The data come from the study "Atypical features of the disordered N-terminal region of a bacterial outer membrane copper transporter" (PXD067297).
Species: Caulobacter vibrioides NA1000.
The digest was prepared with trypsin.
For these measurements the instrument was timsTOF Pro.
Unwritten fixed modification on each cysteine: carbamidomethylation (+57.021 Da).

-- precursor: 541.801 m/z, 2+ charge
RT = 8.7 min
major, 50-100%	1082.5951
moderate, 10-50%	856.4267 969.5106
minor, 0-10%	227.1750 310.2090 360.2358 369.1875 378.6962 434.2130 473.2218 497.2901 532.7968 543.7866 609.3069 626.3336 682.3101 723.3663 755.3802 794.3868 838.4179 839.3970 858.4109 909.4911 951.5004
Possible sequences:
1) ILTEEHGKR (confidence 99%)
Mods: none
Calculated monoisotopic mass: 1081.5880 Da
Share of listed intensity explained: 96%
Cleavages seen: 6 of 8
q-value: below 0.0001
Protein: Low-affinity zinc transport protein (CCNA_00323, A0A0H3C3B1)
Protein positions: 31-39
Species: Caulobacter vibrioides
Marked peaks: {"227.1750": "b2", "310.2090": "b3-H2O", "360.2358": "y3", "369.1875": "y6-H2O^2+", "473.2218": "int LTEE", "497.2901": "y4", "532.7968": "precursor-H2O^2+", "609.3069": "y5-NH3", "626.3336": "y5", "723.3663": "b6", "755.3802": "y6", "838.4179": "y7-H2O", "839.3970": "y7-NH3", "856.4267": "y7", "951.5004": "y8-H2O", "969.5106": "y8", "1082.5951": "precursor"}